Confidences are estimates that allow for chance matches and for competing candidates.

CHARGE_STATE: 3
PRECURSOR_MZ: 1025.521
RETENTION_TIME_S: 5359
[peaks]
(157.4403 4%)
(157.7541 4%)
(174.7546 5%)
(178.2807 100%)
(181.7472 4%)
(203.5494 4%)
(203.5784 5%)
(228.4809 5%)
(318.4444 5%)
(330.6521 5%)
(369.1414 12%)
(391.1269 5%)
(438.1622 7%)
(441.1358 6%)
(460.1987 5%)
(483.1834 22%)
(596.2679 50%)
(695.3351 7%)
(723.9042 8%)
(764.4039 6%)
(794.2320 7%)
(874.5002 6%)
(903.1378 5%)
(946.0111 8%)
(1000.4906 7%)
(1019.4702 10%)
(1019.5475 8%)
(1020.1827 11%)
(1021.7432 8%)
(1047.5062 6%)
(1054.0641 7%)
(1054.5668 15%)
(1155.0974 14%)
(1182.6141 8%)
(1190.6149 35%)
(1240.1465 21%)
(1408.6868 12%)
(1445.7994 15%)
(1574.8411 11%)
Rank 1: (-17.03)-QDAANLVASDAFWKEPEYAVLRDELLK (prob. 0.90)
Elemental formula: C140H212N34O44
Protein match: ATP-dependent DNA helicase RecG (recG, O34942)
Location: 646-672
Organism: Bacillus subtilis
Assigned peaks: b6 596.27 | y20^2 1190.61 | b5 483.18 | y21^2 1240.15 | y12 1445.80 | y17^2 iso1 1054.57 | y19^2 1155.10 | b4 369.14 | y13 1574.84 | b7 695.34 | y17^2 1054.06

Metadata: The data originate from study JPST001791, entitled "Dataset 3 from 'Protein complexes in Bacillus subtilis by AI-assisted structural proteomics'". The sample originates from Bacillus subtilis subsp. subtilis str. 168. The peptides come from proteins digested with trypsin. Instrument for these spectra: Orbitrap Fusion Lumos.